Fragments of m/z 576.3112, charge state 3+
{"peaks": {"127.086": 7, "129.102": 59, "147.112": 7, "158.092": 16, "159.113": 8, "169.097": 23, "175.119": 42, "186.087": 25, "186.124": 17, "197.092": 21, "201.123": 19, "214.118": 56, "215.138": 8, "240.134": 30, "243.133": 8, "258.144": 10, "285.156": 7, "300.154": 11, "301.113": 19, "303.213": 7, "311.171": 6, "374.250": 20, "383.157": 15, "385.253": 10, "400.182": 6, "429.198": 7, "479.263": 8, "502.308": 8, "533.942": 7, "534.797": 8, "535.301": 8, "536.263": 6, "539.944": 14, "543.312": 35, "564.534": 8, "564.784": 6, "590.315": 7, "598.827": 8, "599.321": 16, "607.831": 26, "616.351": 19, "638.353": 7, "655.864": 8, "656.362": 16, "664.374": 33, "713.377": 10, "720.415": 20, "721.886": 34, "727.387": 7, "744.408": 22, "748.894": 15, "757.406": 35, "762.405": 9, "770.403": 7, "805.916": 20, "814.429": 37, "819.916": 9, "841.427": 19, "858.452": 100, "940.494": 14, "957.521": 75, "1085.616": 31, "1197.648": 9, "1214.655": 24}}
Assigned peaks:
- y1, 175.12
- y2, 303.21
- y3, 374.25
- y4, 502.31
- y5, 616.35
- y6, 744.41
- y7, 858.45
- y8, 957.52
- y8 2+, 479.26
- y9, 1085.62
- y9 2+, 543.31
- y10, 1214.66
- y10 2+, 607.83
- y11 2+, 664.37
- y12 2+, 721.89
- y13 2+, 757.41
- y14 2+, 814.43
- b2, 214.12
- b3, 285.16
- b4, 400.18
- b7, 770.40
- y1-NH3, 158.09
- y5-NH3, 599.32
- y6-NH3, 727.39
- y7-NH3, 841.43
- y8-NH3, 940.49
- y9-NH3 2+, 534.80
- y10-H2O 2+, 598.83
- y11-NH3 2+, 655.86
- y12-NH3 2+, 713.38
- y13-NH3 2+, 748.89
- y14-NH3 2+, 805.92
- b2-NH3, 197.09
- b4-NH3, 383.16
- a2, 186.12
- internal NA, 186.09
- internal IE-CO, 215.14
- internal EK-H2O, 240.13
- internal IE, 243.13
- internal EK, 258.14
- internal ADI, 300.15
- internal NAD, 301.11
- internal ADIE, 429.20
- y9-NH3 2+ 13C, 535.30
Suggested sequence: VNADIEKVNQNQAKR (confident)
Chemical formula: C71H123N25O25
Calculated monoisotopic mass: 1725.9122 Da
Mass error: -0.2 ppm
Matched intensity: 79%
Backbone bonds with an ion: 14 of 14
Protein: Sterol-4-alpha-carboxylate 3-dehydrogenase, decarboxylating (NSDHL, Q15738)
Organism: Homo sapiens
Observed mass: 1725.912 Da

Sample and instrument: This one is from Homo sapiens. Sample details: clinical group: histologically normal; time: fetal; material: heart; extract: basic reversed-phase peptide fractionation; method: basic reversed-phase fractionation, LTQ Orbitrap Elite; fraction: 07. Digestion: trypsin. Fragmented by HCD.